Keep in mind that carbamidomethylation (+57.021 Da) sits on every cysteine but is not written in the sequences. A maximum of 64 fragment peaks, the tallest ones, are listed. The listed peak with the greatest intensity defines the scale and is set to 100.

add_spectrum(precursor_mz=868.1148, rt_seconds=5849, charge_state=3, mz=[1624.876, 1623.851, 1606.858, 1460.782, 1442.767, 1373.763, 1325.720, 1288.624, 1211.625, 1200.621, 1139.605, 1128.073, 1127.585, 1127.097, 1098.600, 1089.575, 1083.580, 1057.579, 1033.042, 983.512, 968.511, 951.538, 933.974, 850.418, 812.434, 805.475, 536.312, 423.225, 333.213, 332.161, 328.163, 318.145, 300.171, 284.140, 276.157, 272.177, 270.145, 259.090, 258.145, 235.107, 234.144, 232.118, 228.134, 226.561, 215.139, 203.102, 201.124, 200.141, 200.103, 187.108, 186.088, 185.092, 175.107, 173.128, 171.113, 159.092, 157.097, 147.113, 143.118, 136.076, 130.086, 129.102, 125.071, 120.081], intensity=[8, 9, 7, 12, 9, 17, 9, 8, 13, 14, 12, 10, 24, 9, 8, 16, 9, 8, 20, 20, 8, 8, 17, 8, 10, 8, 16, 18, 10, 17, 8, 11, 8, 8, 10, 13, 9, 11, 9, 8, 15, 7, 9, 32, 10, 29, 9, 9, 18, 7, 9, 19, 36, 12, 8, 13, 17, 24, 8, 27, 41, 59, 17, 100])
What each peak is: 147.113 is y1 +K | 276.157 is y2 +E | 423.225 is y3 +F | 536.312 is y4 +L | 805.475 is y7 +VAV | 1373.763 is y12 | 1460.782 is y13 +S | 1623.851 is y14 +Y | 812.434 is y14 2+ | 933.974 is y16 2+ +NE | 983.512 is y17 2+ +V | 1033.042 is y18 2+ +V | 1083.580 is y19 2+ +T | 1127.097 is y20 2+ +S | 1200.621 is y21 2+ +F | 203.102 is b2 +TT | 850.418 is b8 | 129.102 is y1-H2O | 130.086 is y1-NH3 | 258.145 is y2-H2O | 1442.767 is y13-H2O | 1606.858 is y14-NH3 | 185.092 is b2-H2O | 332.161 is b3-H2O | 175.107 is a2 | 143.118 is int. VA-CO | 171.113 is int. VA | 173.128 is int. TV-CO | 201.124 is int. TV | 235.107 is int. FS | 120.081 is imm(F) | 136.076 is imm(Y)
First choice: TTFSTVVNEYSPDKLDVAVLFEK (prob. 0.99)
Modifications: none | Monoisotopic mass: 2601.3214 Da | Precursor error: +0.4 ppm | Share of listed intensity explained: 63% | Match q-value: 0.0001 | Source protein: Outer membrane protein/protective antigen OMA87 (Ferpe_0256, H9UA59) | Taxon: Fervidobacterium pennivorans | Observed mass: 2601.323 Da

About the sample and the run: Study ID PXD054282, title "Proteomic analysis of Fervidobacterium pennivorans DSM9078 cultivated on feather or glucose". Sample origin: Fervidobacterium pennivorans DSM 9078. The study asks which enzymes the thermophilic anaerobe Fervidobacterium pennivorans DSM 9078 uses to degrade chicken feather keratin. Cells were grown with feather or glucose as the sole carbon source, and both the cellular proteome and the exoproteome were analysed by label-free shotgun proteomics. Sample details: strain: DSM 9078; genome: CP003260. Proteins were cut into peptides with trypsin. The instrument used was Orbitrap Exploris 480.